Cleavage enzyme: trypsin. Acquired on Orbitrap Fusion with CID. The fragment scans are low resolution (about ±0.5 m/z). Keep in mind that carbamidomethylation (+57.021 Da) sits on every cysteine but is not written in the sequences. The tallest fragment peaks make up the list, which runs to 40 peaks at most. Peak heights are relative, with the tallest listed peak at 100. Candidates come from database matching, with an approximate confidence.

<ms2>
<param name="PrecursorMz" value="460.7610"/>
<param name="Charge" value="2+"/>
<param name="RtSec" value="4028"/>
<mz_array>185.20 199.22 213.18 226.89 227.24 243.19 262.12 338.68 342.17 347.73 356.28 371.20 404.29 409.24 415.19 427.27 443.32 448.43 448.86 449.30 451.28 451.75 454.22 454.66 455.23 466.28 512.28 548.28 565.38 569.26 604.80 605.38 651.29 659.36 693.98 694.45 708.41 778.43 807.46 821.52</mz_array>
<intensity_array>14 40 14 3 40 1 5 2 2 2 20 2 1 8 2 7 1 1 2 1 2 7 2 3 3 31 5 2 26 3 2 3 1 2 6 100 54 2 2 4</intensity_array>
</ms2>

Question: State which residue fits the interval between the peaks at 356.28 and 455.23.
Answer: The step is 98.95; valine (V) has residue mass 99.07 and matches it.

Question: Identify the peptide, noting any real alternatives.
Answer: LIEVGFSR
Confidence in the match: confident
Other candidates: -

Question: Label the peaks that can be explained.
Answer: 199.22 a2+, 227.24 b2+, 262.12 y2+, 356.28 b3+, 409.24 y3+, 427.27 a4+, 451.75 precursor-H2O++, 455.23 b4+, 466.28 y4+, 512.28 b5+, 565.38 y5+, 659.36 b6+, 694.45 y6+, 807.46 y7+